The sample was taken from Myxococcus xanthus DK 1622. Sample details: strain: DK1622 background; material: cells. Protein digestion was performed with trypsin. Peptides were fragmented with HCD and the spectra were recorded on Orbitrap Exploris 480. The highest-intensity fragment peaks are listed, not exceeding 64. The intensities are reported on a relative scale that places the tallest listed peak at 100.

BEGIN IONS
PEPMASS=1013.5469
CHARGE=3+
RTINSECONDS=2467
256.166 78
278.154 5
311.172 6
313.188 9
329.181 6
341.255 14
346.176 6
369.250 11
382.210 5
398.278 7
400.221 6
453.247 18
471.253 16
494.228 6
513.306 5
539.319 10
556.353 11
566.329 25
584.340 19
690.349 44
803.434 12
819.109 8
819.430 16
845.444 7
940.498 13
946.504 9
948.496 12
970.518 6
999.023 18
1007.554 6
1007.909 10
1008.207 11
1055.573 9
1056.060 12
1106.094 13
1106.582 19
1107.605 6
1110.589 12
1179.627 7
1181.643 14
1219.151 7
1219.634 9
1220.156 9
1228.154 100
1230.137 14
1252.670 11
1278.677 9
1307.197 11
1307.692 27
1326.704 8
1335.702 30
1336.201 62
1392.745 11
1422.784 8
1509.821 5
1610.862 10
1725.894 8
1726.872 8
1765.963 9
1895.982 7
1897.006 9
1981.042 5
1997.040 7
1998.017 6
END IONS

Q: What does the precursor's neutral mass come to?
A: First m/z − 1.00728, then × 3: 3037.619 Da.

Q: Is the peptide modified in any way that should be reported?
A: Modifications to report: none.

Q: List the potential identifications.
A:
- LAALGGTPFTLTGLDTSGLAAGLHLPVSEMK - 0.99

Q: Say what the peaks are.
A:
ion	m/z
b3	256.166
y2	278.154
internal-AALG	313.188
internal-LGGT	329.181
a4	341.255
internal-TPF	346.176
b4	369.250
y4	494.228
b7-H2O	566.329
b7	584.340
y6	690.349
y7	803.434
y8	940.498
y19(2+)	948.496
y20(2+)	999.023
precursor-H2O(3+)	1007.554
y21(2+)	1055.573
y22(2+)	1106.094
y10	1110.589
y23(2+)	1179.627
y11	1181.643
y24-H2O(2+)	1219.151
y24-NH3(2+)	1219.634
y24(2+)	1228.154
y12	1252.670
y25(2+)	1278.677
y26(2+)	1307.197
y26(2+)+i	1307.692
y27-H2O(2+)	1326.704
y27(2+)	1335.702
y27(2+)+i	1336.201
y14	1422.784
y15	1509.821
y16	1610.862
y17	1725.894
y19	1895.982
y20	1997.040